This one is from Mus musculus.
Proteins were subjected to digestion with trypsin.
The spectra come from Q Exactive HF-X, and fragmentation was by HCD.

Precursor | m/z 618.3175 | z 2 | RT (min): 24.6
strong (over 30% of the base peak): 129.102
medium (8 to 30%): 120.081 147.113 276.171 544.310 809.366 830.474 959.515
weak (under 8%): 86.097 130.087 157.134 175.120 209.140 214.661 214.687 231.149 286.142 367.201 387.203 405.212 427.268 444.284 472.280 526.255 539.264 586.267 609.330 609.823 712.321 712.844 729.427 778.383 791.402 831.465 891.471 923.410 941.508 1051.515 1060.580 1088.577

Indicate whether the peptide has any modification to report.
None.

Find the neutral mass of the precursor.
By the relation M = (m/z − 1.00728) × 2, M is 1234.620 Da.

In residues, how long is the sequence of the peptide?
11 residues.

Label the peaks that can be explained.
{"147.113": "y1 +K", "367.201": "y3 +YG", "712.321": "y6 +SEE", "809.366": "y7 +P", "923.410": "y8 +N", "1051.515": "y9 +K", "526.255": "y9^2+", "427.268": "b4", "129.102": "y1-H2O", "130.087": "y1-NH3", "157.134": "a2", "86.097": "imm(L/I)"}

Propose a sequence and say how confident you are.
ALKNPSEEYGK, probability 99%